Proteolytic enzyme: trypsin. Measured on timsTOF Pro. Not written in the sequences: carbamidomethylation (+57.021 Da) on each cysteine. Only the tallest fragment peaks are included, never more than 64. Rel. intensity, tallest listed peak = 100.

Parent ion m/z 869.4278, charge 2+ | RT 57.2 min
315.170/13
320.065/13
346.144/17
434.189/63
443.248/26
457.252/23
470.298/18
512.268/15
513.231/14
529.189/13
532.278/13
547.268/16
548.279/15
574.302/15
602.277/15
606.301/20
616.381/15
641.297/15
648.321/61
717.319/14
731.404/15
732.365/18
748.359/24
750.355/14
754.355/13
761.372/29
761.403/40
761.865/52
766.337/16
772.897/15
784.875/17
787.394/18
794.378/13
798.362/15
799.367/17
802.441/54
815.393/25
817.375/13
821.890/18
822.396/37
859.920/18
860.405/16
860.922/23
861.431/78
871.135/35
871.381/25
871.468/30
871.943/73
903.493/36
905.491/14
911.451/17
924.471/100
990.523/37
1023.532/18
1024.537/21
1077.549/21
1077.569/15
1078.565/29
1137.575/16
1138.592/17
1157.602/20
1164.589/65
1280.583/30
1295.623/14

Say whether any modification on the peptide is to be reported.
No modifications to list.

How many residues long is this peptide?
The peptide has 17 residues.

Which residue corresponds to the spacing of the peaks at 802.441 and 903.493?
The two peaks differ by 101.052; this matches threonine (T), residue mass 101.048.

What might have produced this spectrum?
LVETMSSSTADALGLSR [probable]

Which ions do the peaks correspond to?
1164.59 y12, 648.32 y13++, 802.44 y8, 990.52 y10, 903.49 y9, 443.25 b4, 748.36 b7, 860.92 precursor-NH3++, 1077.55 y11, 731.40 y7, 616.38 y6, 1295.62 y13, 817.38 b8-H2O, 754.36 y15-H2O++

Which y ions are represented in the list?
y6, y7, y8, y9, y10, y11, y12 and y13.